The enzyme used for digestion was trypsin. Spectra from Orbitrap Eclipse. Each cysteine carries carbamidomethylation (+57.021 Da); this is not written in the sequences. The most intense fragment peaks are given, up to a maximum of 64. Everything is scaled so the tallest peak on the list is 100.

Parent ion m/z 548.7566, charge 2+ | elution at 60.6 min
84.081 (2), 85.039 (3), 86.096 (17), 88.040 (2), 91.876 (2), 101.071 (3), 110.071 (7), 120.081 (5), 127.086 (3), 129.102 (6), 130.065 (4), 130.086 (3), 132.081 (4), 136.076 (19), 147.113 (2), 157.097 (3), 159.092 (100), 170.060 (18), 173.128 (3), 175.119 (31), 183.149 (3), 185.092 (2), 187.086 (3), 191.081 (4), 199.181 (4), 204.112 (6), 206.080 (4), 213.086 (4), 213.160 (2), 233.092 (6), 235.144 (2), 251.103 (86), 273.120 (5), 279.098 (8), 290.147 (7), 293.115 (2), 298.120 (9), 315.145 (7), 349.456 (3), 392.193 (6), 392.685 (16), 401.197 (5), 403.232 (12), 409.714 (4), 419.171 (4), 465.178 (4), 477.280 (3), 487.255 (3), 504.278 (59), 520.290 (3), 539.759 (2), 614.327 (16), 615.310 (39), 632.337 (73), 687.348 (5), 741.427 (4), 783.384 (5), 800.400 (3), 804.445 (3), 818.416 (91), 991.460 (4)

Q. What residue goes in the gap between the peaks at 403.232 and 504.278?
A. Gap 101.046: threonine (T), residue mass 101.048.

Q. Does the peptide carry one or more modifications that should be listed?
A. No modifications to list.

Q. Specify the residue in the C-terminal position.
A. The residue is arginine (R).

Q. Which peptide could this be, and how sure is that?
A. DYWQTLDR
Estimated confidence: 99%

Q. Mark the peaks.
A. 86.096 immonium L/I; 88.040 a1; 101.071 immonium Q; 136.076 immonium Y; 159.092 immonium W; 175.119 y1; 251.103 a2; 273.120 y2-NH3; 279.098 b2; 290.147 y2; 315.145 int WQ; 401.197 y6-NH3++; 403.232 y3; 409.714 y6++; 465.178 b3; 487.255 y4-NH3; 504.278 y4; 614.327 y5-H2O; 615.310 y5-NH3; 632.337 y5; 800.400 y6-H2O; 818.416 y6

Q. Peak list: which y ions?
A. y1, y2, y3, y4, y5 and y6.

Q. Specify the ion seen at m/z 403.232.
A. That peak, m/z 403.232, is y3: the last 3 residues (LDR), charge 1+.